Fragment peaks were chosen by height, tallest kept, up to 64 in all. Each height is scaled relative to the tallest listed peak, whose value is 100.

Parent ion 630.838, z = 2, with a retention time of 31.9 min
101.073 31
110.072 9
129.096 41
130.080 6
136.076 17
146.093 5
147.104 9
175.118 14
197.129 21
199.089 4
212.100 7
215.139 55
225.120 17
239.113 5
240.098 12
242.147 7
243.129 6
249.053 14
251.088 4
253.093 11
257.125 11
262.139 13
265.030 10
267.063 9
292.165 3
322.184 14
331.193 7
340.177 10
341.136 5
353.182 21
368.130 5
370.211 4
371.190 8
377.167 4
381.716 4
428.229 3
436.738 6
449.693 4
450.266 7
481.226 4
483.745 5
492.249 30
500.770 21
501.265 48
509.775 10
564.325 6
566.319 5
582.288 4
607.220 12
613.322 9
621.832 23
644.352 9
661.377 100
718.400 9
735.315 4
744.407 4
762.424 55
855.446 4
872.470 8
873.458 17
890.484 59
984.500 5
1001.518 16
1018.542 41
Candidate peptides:
1. EIQQTPNKFR (99%)
Calculated mass: 1259.6622 Da
Protein match: Adenosylhomocysteinase (GSPATT00004317001, A0BCF6)
Residues: 177-186
Organism: Paramecium tetraurelia
Stretches of unproven order: N7-K8
Peak identities:
175.118 → y1
215.139 → a2
225.120 → b2-18
242.147 → IQ internal
257.125 → QQ internal
322.184 → y2
331.193 → y5(2+)
353.182 → b3-18
370.211 → IQQ internal
371.190 → b3
381.716 → y6(2+)
436.738 → y7-18(2+)
500.770 → y8-18(2+)
501.265 → y8-17(2+)
509.775 → y8(2+)
564.325 → y4
566.319 → y9(2+)
582.288 → b5-18
621.832 → precursor-18(2+)
644.352 → y5-17
661.377 → y5
744.407 → y6-18
762.424 → y6
872.470 → y7-18
873.458 → y7-17
890.484 → y7
1001.518 → y8-17
1018.542 → y8

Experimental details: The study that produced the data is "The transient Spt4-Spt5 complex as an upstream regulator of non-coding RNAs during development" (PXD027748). This one is from Paramecium tetraurelia. Sample conditions: material: whole-cell extract; time: beginning of sexual cycle (meiosis); medium: WGP medium, then starved; extract: anti-FLAG immunoprecipitate. Cleavage enzyme: trypsin. Source instrument: Q Exactive.